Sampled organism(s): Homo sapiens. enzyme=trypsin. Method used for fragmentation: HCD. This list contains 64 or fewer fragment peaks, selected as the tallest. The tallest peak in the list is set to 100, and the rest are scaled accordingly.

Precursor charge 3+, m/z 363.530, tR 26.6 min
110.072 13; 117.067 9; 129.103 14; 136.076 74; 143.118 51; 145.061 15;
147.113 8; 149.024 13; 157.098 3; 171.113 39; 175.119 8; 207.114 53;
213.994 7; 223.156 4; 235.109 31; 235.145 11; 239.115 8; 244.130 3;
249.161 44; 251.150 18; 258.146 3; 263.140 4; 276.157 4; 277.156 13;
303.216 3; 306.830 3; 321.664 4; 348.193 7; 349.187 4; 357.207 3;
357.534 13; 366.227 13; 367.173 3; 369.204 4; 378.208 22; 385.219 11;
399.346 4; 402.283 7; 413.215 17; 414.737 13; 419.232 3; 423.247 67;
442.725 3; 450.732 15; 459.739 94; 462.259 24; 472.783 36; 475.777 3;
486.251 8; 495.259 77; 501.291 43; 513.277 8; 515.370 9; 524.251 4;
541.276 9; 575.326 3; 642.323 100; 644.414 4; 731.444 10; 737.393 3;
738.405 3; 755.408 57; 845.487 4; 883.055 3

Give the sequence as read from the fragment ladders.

The precursor, m/z 363.530 with charge state 3+, has neutral mass 1087.568 Da.

For the y series, read from the C-terminus and start from water plus a proton (19.018):
y1 147.113: +128.095 = K
y2 276.157: +129.044 = E
y3 413.215: +137.058 = H
y4 541.276: +128.061 = Q
y5 642.323: +101.047 = T
y6 755.408: +113.085 = L/I
The whole peptide (MH+) lies 333.17 above the last y ion, matching possibly F + W (order not shown)

These steps get as far as [gap 333.17]LTQHEK, leaving the gaps open. L is written for L/I.

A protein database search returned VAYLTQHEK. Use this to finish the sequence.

333.17: VAY, 333.169 by calculation
Whole peptide: calculated 1087.566 Da, measured 1087.568.

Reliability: very high, 99%
Peak annotations: 110.072 (imm(H)) | 129.103 (y1-H2O) | 136.076 (imm(Y)) | 143.118 (a2) | 147.113 (y1) | 171.113 (b2) | 207.114 (y3^2) | 235.109 (int(AY)) | 249.161 (int(YL-CO)) | 258.146 (y2-H2O) | 276.157 (y2) | 277.156 (int(YL)) | 306.830 (y7^3) | 321.664 (y5^2) | 348.193 (int(AYL)) | 367.173 (int(TQH)) | 369.204 (y6-H2O^2) | 378.208 (y6^2) | 413.215 (y3) | 450.732 (y7-H2O^2) | 459.739 (y7^2) | 486.251 (y8-H2O^2) | 495.259 (y8^2) | 524.251 (y4-NH3) | 541.276 (y4) | 642.323 (y5) | 737.393 (y6-H2O) | 755.408 (y6)